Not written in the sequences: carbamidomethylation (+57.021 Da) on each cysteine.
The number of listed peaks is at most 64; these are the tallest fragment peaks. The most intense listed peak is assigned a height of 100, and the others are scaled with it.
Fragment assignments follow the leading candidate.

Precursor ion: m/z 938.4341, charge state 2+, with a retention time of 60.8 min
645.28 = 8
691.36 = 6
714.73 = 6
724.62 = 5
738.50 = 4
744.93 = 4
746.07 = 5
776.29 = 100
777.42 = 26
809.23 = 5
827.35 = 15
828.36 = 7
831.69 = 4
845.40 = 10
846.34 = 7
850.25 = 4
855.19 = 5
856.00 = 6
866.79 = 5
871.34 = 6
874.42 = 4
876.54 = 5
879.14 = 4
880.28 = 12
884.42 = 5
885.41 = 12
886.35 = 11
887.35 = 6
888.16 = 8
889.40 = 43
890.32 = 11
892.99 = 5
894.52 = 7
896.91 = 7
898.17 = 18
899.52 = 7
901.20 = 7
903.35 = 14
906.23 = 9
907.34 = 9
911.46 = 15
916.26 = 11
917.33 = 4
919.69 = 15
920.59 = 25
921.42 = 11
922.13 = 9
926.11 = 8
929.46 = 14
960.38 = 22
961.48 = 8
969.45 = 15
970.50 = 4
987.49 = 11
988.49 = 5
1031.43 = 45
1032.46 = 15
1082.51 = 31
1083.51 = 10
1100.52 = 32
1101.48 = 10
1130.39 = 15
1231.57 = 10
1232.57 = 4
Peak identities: b6+ 645.28; y6+ 776.29; y6+ isotope 777.42; b8-H2O+ 827.35; b8-H2O+ isotope 828.36; b8+ 845.40; y7-H2O+ 871.34; y7+ 889.40; y7+ isotope 890.32; b9+ 916.26; b9+ isotope 917.33; parent-H2O++ 929.46; y8+ 960.38; y8+ isotope 961.48; b10-H2O+ 969.45; b10-H2O+ isotope 970.50; b10+ 987.49; b10+ isotope 988.49; y9+ 1031.43; y9+ isotope 1032.46; b11-H2O+ 1082.51; b11-H2O+ isotope 1083.51; b11+ 1100.52; b11+ isotope 1101.48; y10+ 1130.39; y11+ 1231.57; y11+ isotope 1232.57
Proposed sequence: ETDADITVAALPMDEER (confidence 0.90)
Modifications: none | Matched intensity: 63% | Order not fixed by the main ion series: E1-I6, P12-R17

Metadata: The protein sample was treated with trypsin for digestion. Fragmentation | CID. Fragments were measured at unit resolution, so match them within 0.5 m/z.